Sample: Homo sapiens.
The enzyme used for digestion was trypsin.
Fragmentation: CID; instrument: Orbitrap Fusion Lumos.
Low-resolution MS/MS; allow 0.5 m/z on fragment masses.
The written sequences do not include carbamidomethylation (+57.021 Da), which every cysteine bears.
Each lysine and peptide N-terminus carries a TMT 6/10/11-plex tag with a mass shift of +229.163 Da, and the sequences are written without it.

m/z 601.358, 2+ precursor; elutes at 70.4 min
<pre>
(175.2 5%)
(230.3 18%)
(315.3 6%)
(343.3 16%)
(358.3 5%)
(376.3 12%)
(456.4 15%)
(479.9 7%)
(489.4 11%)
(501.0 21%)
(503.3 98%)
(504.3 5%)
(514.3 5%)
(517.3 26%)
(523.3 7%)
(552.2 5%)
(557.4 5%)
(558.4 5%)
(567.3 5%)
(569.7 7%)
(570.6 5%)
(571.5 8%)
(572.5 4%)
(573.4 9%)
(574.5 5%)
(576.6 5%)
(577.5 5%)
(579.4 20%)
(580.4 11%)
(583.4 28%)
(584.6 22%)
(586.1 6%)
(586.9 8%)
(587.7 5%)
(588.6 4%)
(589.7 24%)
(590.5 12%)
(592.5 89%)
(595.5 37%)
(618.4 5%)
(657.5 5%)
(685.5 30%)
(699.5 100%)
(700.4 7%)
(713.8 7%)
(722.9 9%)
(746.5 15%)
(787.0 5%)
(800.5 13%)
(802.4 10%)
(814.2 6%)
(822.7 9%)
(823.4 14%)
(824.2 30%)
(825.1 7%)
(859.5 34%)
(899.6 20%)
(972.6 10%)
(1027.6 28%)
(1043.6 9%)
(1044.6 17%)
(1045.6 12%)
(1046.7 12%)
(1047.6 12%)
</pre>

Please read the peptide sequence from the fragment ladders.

The precursor ion at m/z 601.358 carries charge 2+, so its neutral mass is 1200.701 Da.

We read the y series from the C-terminus, starting from water plus a proton (19.018):
y1 175.2: +156.2 = R
y? 503.3: +328.1 = an unread stretch
y? 618.4: +115.1 = D
y? 746.5: +128.1 = Q
y? 859.5: +113.0 = L/I
Delta (MH+ - last y): 342.2 = L/I with the terminal +229.16

b series, N-terminal end first, starting from the mass of a proton (1.007):
b1 343.3: +342.3 = L/I with the terminal +229.16
b2 456.4: +113.1 = L/I
b4 699.5: +243.1 = possibly D + Q, or E + N, or G + W, or R + S (order not shown)
b5 800.5: +101.0 = T
b6 899.6: +99.1 = V
b7 1027.6: +128.0 = Q
Last b -> MH+ - H2O (whole peptide): 156.1 = R

Assigned peptide LLQDTVQR, theoretical mass 1200.703 Da. The masses do not tell L from I, so that choice is not read from the ladders.

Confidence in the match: 0.99
Peak labels: b4 (699.5) | y4 (503.3) | precursor-H2O++ (592.5) | y7 (859.5) | b7 (1027.6) | b6 (899.6) | b1 (343.3) | y6 (746.5) | b2 (456.4) | b5 (800.5) | b4 M+1 (700.4) | a1 (315.3) | y5 (618.4) | y4 M+1 (504.3) | y1 (175.2)